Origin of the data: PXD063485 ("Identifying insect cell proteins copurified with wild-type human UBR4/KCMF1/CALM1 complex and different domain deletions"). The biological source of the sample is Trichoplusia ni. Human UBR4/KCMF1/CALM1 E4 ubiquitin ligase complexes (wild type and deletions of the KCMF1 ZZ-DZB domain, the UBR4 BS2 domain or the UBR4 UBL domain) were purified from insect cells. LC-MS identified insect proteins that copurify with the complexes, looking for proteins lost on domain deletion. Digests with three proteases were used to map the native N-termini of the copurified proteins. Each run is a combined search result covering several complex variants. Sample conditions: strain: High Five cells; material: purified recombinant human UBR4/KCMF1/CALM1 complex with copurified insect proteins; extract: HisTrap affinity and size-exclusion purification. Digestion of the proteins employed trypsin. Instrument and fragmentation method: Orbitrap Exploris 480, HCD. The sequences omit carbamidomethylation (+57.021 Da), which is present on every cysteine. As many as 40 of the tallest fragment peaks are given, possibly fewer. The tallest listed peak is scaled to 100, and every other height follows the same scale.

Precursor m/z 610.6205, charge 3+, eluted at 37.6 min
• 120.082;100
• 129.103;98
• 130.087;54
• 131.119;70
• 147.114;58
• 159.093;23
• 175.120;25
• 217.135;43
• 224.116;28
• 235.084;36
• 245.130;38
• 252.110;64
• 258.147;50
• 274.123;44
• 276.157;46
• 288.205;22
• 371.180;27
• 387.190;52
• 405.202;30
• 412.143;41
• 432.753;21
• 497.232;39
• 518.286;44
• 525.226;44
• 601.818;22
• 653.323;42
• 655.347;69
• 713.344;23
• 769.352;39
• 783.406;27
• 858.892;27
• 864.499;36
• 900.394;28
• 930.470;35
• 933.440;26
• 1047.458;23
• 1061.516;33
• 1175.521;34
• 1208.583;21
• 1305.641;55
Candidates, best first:
- LCNHPFMFQHIEEK (prob. 99%)
Formula: C82H120N22O22S2 | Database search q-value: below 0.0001 | Observed mass: 1828.840 Da | Stretches of unproven order: N3-H4
Fragment annotation: immonium F at 120.082 | y1-H2O at 129.103 | y5 at 655.347 | internal NH at 252.110 | y1 at 147.114 | y10 at 1305.641 | y1-NH3 at 130.087 | y3-H2O at 387.190 | y2-H2O at 258.147 | y2 at 276.157 | b2 at 274.123 | b4 at 525.226 | y4 at 518.286 | internal PF-CO at 217.135 | y10^2 at 653.323 | internal CNH at 412.143 | b6 at 769.352 | a4 at 497.232 | internal PF at 245.130 | y7 at 930.470 | b9 at 1175.521 | y8 at 1061.516 | y3 at 405.202 | b7 at 900.394 | internal NH-CO at 224.116 | y13^2 at 858.892 | y6 at 783.406 | b8 at 1047.458 | b11^2 at 713.344 | y9 at 1208.583